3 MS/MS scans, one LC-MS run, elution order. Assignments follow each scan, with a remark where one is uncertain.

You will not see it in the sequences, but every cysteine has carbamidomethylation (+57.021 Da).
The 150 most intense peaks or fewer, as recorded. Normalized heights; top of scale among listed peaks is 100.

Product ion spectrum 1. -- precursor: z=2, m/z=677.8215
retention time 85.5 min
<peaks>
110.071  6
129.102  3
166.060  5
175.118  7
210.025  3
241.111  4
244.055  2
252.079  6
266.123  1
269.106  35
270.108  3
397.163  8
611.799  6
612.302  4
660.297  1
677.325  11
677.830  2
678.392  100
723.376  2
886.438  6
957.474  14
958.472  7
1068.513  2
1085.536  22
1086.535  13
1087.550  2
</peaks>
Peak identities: 175.118 -> y1 +R; 723.376 -> y6; 886.438 -> y7 +Y; 957.474 -> y8 +A; 1085.536 -> y9 +Q; 611.799 -> y10²⁺ +H; 269.106 -> b2 +MH; 397.163 -> b3 +Q; 1068.513 -> y9-NH3; 241.111 -> a2; 266.123 -> internal HQ; 110.071 -> Imm-H; 270.108 -> b2 13C; 612.302 -> y10²⁺ 13C; 958.472 -> y8 13C; 1086.535 -> y9 13C
Shortlist:
  MHQAYSNVFTR isolated at M+1 90%

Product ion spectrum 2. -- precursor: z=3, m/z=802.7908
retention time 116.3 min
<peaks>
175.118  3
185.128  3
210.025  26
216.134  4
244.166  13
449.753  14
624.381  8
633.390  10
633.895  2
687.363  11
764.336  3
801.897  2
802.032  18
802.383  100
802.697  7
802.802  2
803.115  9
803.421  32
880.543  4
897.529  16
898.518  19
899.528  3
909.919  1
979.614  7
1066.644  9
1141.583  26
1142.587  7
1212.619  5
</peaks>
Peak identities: 687.363 -> y6; 1141.583 -> y11; 1212.619 -> y12 +A; 880.543 -> b8; 979.614 -> b9 +V; 1066.644 -> b10 +S; 633.390 -> b12²⁺ +KA; 624.381 -> b12-H2O²⁺; 216.134 -> internal SK; 633.895 -> b12²⁺ 13C; 1142.587 -> y11 13C
Shortlist:
  LLRPAMVVVSKAPSAAQPSINEK 90%

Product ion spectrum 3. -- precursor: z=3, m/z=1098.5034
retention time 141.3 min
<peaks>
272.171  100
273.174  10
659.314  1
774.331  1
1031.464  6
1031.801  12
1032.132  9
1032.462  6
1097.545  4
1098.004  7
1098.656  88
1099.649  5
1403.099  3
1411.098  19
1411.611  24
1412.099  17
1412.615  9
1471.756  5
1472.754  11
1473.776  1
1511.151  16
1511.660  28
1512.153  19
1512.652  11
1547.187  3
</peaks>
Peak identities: none made
Shortlist: not identified

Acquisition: Source organism: Pseudomonas putida KT2440. The peptides result from digestion with trypsin. Instrument: LTQ Orbitrap XL.